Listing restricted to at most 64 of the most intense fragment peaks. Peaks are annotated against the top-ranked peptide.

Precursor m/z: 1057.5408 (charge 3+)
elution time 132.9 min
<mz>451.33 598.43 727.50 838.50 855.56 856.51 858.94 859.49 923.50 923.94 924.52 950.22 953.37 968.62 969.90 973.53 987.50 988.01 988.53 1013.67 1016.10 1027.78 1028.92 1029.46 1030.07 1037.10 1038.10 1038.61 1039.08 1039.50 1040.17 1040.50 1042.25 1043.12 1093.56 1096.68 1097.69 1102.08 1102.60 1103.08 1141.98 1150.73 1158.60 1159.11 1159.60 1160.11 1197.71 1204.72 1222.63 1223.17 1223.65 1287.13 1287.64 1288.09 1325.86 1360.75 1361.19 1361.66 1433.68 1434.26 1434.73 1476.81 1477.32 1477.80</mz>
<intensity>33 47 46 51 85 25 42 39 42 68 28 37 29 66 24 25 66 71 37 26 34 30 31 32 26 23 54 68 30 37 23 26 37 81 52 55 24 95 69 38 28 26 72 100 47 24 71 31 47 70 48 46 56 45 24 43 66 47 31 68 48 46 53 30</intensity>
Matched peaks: y1 +K[+304.2054] = 451.33; y2 +F = 598.43; y3 +E = 727.50; y4 +Q = 855.56; y5 +I = 968.62; y6 +Q = 1096.68; y7 +T = 1197.71; y8 +Q = 1325.86; b9 = 1204.72; b13(2+) = 858.94; b14(2+) +E = 923.94; b15(2+) +Q = 987.50; b16(2+) +T = 1038.10; b17(2+) +Q = 1102.08; b18(2+) +I = 1158.60; b19(2+) +Q = 1222.63; b20(2+) +E = 1287.13; b21(2+) +F = 1360.75; b7-H2O = 973.53; y4 isotope = 856.51; y6 isotope = 1097.69
Peptide: [+304.2054]-RLEGGSSNVFSMFEQTQIQEFK[+304.2054]
Est. probability: 0.90
Formula: C126[13C]14H220N36[15N]2O43S; Monoisotopic mass: 3169.6328 Da; Explained intensity: 36%; Bonds covered: 10 of 21; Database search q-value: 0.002; Neutral mass: 3169.601 Da; Stretches of unproven order: R1-V9, F10-F13

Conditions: Origin (species): Rattus norvegicus. Recorded for this sample: strain: Sprague Dawley; material: primary neonatal cardiomyocytes; treatment: anti-Flag immunoprecipitation; medium: DMEM/F12 with 10% fetal bovine serum; mixed conditions: 3 Flag-MEF2A transfected and 3 non-transfected control IPs. Peptides were generated by digestion with trypsin. The mass spectrometer used was Orbitrap Fusion, with CID as the fragmentation method. Fragment masses are of low resolution, good to about 0.5 m/z.